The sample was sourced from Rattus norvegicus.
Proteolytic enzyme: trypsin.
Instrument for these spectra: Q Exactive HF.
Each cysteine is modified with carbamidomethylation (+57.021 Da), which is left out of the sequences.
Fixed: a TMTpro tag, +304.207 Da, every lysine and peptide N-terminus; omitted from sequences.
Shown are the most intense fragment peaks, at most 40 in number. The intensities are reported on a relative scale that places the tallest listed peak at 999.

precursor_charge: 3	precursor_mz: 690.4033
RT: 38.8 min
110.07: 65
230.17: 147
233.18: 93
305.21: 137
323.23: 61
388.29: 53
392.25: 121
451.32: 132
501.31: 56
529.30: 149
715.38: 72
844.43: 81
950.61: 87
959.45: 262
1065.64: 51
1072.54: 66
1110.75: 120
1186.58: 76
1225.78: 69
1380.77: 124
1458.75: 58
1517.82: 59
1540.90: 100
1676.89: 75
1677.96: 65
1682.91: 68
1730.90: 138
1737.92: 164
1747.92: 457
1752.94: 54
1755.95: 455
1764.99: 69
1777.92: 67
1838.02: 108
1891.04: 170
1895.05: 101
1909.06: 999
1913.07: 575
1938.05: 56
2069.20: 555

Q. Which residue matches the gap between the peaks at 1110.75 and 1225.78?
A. That is a gap of 115.03, so it matches aspartate (D) (residue mass 115.03).

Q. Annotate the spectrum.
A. 451.32: y1 +K | 1110.75: y4 +LNK | 1225.78: y5 +D | 1540.90: y7 +WE | 1677.96: y8 +H | 392.25: b1 +S | 529.30: b2 +H | 715.38: b3 +W | 844.43: b4 +E | 959.45: b5 +D | 1072.54: b6 +L | 1186.58: b7 +N | 501.31: a2 | 2069.20: p | 110.07: Imm-H | 305.21: cleaved tag

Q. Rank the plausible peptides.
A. SHWEDLNKK
ID confidence: 99%

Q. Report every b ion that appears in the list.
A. b1, b2, b3, b4, b5, b6 and b7.

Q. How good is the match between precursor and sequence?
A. The computed m/z is 690.4035; the error is therefore -0.3 ppm.